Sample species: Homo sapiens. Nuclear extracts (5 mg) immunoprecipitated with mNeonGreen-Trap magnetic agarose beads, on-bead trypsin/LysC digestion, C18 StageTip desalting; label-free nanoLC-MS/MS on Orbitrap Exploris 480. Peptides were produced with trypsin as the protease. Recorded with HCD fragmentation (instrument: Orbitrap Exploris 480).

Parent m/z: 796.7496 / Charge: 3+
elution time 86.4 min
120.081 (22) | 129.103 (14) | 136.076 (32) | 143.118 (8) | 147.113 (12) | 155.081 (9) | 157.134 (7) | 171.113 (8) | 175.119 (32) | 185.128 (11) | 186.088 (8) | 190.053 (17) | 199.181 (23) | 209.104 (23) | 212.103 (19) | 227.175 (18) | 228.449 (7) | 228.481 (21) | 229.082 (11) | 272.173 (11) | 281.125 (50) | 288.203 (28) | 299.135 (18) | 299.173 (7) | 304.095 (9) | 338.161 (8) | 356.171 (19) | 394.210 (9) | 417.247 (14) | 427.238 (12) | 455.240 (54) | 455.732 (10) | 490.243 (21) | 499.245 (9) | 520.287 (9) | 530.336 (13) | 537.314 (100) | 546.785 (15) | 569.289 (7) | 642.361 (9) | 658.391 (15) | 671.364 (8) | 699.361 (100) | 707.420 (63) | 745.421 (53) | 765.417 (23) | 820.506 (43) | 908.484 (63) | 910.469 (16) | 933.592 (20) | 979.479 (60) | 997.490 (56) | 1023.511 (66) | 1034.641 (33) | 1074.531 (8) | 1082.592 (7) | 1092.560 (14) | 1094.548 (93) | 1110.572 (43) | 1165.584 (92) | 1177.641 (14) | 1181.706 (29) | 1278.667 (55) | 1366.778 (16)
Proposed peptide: HAFVPFPGGSILAADYSQLELR
Conf.: 0.99
Runners-up: none
Monoisotopic mass: 2387.2274 Da
Cleavages seen: 16 of 21
Measured neutral mass: 2387.227 Da
Order taken from the database: H1-A2, P5-F6, P7-G9, Q18-L19
Ion assignments: immonium F (120.08); immonium Y (136.08); int PG (155.08); int LA-CO (157.13); y1 (175.12); int LA (185.13); b2 (209.10); int PGG (212.10); y2 (288.20); int PGGS (299.14); b3-H2O (338.16); b3 (356.17); y3 (417.25); b4 (455.24); b9 2+ (455.73); b10-H2O 2+ (490.24); b10 2+ (499.25); b11-H2O 2+ (546.79); y5 (658.39); a6 (671.36); b6 (699.36); y6 (745.42); y7 (908.48); b10-H2O (979.48); b10 (997.49); y8 (1023.51); b11-H2O (1092.56); y9 (1094.55); b11 (1110.57); y10 (1165.58); y11 (1278.67)
Probable second peptide in the scan: LLGQFTLIGIPPAPR/2 at m/z 796.98, with b2 (227.18); y2 (272.17); y5 (537.31); y7 (707.42); y8 (820.51); y9 (933.59); y10 (1034.64); y11 (1181.71); y13 (1366.78)